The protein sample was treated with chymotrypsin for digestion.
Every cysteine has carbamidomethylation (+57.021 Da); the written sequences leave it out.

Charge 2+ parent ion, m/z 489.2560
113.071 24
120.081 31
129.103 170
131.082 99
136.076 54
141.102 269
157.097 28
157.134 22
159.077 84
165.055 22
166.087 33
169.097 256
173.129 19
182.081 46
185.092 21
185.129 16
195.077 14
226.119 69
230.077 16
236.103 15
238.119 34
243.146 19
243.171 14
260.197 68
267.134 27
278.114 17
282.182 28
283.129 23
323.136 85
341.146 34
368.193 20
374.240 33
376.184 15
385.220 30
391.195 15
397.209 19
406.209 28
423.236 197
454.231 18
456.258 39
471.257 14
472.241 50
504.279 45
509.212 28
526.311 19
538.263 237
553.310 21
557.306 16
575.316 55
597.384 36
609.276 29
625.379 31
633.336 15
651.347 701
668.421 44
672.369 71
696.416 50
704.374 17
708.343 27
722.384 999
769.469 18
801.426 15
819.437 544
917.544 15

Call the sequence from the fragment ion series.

A neutral mass of 976.497 Da follows from the precursor at m/z 489.2560 with charge 2+.

y series, C-terminal residue first, counted from water plus a proton (19.018):
y1 166.087: +147.069 = F
y2 267.134: +101.047 = T
y3 423.236: +156.102 = R
y4 538.263: +115.027 = D
y5 651.347: +113.084 = L/I
y6 722.384: +71.037 = A
y7 819.437: +97.053 = P
From the last y ion up to MH+: 158.07 = perhaps A + S, or G + T (order unknown)

That gives {158.07}PALDRTF; these steps do not settle the rest. Leu and Ile weigh the same, so both are written L.

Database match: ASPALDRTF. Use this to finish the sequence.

Gap 158.07 -> AS (158.069)
Peptide mass: 976.498 Da (calculated).

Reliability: confident, 99%
Fragment ions: 722.384: y6, 651.347: y5, 819.437: y7, 141.102: int PA-CO, 169.097: int PA, 538.263: y4, 423.236: y3, 131.082: a2, 159.077: b2, 456.258: int ALDR, 238.119: b3-H2O, 166.087: y1, 120.081: Imm-F, 385.220: int LDR, 157.097: int SP-CO, 282.182: int PAL, 406.209: y3-NH3, 267.134: y2, 157.134: int AL-CO, 185.092: int SP, 553.310: int PALDR, 397.209: int PALD, 704.374: y6-H2O, 185.129: int AL, 801.426: y7-H2O, 633.336: y5-H2O